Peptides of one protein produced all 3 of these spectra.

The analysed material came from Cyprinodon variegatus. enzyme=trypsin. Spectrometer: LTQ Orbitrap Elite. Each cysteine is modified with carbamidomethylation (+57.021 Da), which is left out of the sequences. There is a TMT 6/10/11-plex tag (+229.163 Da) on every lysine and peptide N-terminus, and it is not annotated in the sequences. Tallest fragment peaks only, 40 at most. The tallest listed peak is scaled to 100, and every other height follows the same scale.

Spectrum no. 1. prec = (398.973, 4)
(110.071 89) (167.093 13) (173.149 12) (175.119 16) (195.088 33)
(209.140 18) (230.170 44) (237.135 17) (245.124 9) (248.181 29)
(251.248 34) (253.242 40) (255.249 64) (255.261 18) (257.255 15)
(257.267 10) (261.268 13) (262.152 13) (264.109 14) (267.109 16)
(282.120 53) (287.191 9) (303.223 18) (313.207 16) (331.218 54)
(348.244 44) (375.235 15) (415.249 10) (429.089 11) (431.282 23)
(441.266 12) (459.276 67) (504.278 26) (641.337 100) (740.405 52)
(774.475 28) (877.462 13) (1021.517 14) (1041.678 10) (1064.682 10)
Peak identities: 175.119: y1 | 262.152: y2 | 375.235: y3 | 504.278: y4 | 641.337: y5 | 740.405: y6 | 877.462: y7 | 1021.517: y9 | 331.218: b1 | 459.276: b2 | 245.124: y2-NH3 | 441.266: b2-H2O | 303.223: a1 | 431.282: a2 | 167.093: internal GH-CO | 195.088: internal GH | 209.140: internal HV-CO | 237.135: internal HV | 264.109: internal SGH-H2O | 267.109: internal HE | 282.120: internal SGH | 110.071: imm H | 230.170: intact tag
Top hit: TQISGHVHELSR (prob. 99%)

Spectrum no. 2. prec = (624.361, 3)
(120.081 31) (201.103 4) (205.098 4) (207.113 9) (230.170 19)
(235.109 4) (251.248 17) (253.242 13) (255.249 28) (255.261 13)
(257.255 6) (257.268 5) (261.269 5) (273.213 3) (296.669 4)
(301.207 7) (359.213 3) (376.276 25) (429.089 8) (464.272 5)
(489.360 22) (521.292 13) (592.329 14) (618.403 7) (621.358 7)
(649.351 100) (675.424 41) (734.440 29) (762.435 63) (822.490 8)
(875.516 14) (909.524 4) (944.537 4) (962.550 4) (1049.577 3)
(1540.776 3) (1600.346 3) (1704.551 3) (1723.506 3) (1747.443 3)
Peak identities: 376.276: y1 | 489.360: y2 | 618.403: y3 | 675.424: y4 | 822.490: y5 | 909.524: y6 | 301.207: b1 | 464.272: b2 | 521.292: b3 | 592.329: b4 | 649.351: b5 | 762.435: b6 | 875.516: b7 | 962.550: b8 | 1049.577: b9 | 944.537: b8-H2O | 273.213: a1 | 621.358: a5 | 734.440: a6 | 205.098: internal FG | 207.113: internal SF-CO | 235.109: internal SF | 120.081: imm F | 230.170: intact tag
Top hit: AYGAGLLSSFGELK (prob. 99%)

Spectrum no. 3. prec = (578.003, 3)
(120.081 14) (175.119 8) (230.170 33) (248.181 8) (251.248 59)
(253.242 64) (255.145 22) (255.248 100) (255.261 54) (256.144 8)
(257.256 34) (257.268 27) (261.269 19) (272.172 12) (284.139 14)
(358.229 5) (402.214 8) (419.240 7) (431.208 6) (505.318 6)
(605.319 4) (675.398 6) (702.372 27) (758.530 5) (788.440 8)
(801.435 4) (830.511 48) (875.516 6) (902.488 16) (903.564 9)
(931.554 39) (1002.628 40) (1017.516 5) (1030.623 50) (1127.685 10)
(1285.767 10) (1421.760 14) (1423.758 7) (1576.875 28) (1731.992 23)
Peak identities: 175.119: y1 | 272.172: y2 | 419.240: y3 | 605.319: y4 | 702.372: y5 | 801.435: y6 | 902.488: y7 | 1017.516: y8 | 358.229: b1 | 830.511: b3 | 931.554: b4 | 1030.623: b5 | 1127.685: b6 | 255.145: y2-NH3 | 402.214: y3-NH3 | 903.564: a4 | 1002.628: a5 | 1731.992: parent | 431.208: internal PWF | 120.081: imm F | 230.170: intact tag
Top hit: QKDTVPWFPR (prob. 99%)

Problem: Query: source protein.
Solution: Phenylalanine-4-hydroxylase (A0A3Q2D4E9).

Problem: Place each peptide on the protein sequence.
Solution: TQISGHVHELSR (125-136), QKDTVPWFPR (139-148), AYGAGLLSSFGELK (367-380).

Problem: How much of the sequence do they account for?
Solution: Out of 477 residues, 36; that is 8%.